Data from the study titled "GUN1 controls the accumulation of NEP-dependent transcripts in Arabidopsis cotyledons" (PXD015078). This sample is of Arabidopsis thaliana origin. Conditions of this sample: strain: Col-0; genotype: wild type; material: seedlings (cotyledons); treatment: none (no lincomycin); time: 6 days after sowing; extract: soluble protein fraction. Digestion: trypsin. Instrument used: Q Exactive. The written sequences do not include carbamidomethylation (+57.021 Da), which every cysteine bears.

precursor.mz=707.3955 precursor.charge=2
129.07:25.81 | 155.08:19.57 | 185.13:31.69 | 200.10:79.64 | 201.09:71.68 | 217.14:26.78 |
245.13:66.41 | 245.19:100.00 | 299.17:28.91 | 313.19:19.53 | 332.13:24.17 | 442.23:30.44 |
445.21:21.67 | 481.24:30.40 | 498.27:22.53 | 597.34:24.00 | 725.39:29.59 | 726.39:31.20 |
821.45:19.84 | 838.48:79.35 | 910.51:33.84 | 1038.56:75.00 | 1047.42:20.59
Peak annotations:
| m/z | ion |
|---|---|
| 129.07 | b2+ |
| 185.13 | internal AL |
| 200.10 | b3+ |
| 201.09 | internal AE |
| 217.14 | internal ML-CO |
| 245.13 | internal ML |
| 245.19 | y2+ |
| 299.17 | internal ALN |
| 313.19 | b4+ |
| 332.13 | internal AEM |
| 442.23 | internal QIAE |
| 445.21 | internal IAEM |
| 481.24 | b6-NH3+ |
| 498.27 | b6+ |
| 597.34 | b7+ |
| 725.39 | b8+ |
| 821.45 | b9-NH3+ |
| 838.48 | b9+ |
| 1038.56 | b11+ |
Candidates, best first:
1. GAALNAVQIAEMLL	very strong
Mods: none | Precursor error: +4.7 ppm | Bonds covered: 9 of 13 | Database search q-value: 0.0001 | Residues the ladder does not order: G1-A2, N5-A6, A10-E11